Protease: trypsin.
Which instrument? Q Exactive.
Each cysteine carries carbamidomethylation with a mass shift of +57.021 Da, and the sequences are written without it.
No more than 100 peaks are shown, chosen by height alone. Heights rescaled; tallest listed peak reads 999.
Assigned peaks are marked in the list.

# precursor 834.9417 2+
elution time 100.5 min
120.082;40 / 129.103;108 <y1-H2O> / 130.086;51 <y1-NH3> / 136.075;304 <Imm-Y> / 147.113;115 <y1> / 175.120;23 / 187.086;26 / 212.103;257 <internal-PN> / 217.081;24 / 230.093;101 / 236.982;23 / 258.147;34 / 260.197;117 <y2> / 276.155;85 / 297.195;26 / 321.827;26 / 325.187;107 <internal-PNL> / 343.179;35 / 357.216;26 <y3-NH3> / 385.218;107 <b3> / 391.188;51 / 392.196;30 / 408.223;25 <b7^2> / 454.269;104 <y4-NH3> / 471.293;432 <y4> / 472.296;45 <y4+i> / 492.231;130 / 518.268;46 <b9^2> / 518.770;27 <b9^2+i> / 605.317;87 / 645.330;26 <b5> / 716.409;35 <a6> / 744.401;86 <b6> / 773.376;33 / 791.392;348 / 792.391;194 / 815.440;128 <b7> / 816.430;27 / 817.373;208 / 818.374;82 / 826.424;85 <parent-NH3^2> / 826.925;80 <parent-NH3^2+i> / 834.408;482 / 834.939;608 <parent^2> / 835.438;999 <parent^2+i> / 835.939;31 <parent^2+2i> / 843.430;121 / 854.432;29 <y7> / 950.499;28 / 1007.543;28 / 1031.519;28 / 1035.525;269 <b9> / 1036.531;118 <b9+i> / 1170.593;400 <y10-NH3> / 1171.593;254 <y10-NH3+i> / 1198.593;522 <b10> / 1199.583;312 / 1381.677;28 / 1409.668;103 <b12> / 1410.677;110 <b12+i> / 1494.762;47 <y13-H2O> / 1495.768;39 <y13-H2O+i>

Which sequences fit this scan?
RVEPYVAYGYPNLK 0.99

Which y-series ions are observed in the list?
y1, y2, y4 and y7.

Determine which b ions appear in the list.
b3, b5, b6, b7, b9, b10 and b12.

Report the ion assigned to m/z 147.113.
That's y1 at m/z 147.113, in other words the last residue (K), charge 1+.